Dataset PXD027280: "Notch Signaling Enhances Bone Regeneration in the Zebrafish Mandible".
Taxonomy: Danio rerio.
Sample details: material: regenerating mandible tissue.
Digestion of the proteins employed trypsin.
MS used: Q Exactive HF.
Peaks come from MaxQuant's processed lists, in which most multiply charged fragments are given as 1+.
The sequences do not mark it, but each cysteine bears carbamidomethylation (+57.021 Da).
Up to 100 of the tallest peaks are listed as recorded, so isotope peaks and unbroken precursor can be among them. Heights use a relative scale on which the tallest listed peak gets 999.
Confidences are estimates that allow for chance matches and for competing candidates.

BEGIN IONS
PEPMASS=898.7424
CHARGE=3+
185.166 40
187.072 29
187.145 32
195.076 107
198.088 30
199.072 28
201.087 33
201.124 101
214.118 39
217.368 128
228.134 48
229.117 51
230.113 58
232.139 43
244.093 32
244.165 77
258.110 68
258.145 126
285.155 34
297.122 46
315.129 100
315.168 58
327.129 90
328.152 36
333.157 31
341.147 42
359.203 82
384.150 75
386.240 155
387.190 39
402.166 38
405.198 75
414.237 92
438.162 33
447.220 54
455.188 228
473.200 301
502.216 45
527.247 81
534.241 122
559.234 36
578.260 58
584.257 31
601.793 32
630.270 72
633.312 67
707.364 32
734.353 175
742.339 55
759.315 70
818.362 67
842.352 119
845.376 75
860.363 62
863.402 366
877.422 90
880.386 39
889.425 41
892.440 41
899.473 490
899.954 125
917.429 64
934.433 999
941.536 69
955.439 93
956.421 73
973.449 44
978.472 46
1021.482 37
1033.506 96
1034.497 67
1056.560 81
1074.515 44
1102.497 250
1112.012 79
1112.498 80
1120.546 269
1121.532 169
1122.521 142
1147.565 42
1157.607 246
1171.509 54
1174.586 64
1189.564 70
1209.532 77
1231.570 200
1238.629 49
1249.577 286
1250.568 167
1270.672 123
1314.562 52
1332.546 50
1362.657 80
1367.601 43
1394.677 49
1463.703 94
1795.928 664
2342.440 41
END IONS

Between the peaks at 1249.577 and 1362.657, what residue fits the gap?
Gap of 113.080 observed, consistent with residue mass 113.084 for leucine or isoleucine (L/I).

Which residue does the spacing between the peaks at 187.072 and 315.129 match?
A residue mass of 128.059, that of glutamine (Q), matches the observed gap of 128.057.

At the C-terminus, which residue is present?
Lysine (K).

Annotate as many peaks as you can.
405.20 = y(3) | 534.24 = y(4) | 633.31 = y(5) | 734.35 = y(6) | 863.40 = y(7) | 934.43 = y(8) | 1033.51 = y(9) | 1120.55 = y(10) | 1249.58 = y(11) | 1362.66 = y(12) | 1463.70 = y(13) | 187.07 = b(2) | 315.13 = b(3) | 402.17 = b(4) | 473.20 = b(5) | 845.38 = b(9) | 1332.55 = b(13) | 258.15 = y(2)-H2O | 387.19 = y(3)-H2O | 1231.57 = y(11)-H2O | 1102.50 = y(20)-H2O++ | 297.12 = b(3)-H2O | 384.15 = b(4)-H2O | 455.19 = b(5)-H2O | 1314.56 = b(13)-H2O | 201.09 = internal AE | 201.12 = internal TV | 229.12 = internal VE | 230.11 = internal EQ-CO | 244.09 = internal DQ | 258.11 = internal EQ | 502.22 = internal PSTSE | 630.27 = internal PSTSEQ

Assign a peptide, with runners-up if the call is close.
ADQSAPSTSEQETIESVAETVEEEK - secure

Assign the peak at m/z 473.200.
The identity of the m/z 473.200 peak is b(5): the first 5 residues (ADQSA), charge 1+.

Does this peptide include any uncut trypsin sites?
No missed cleavages.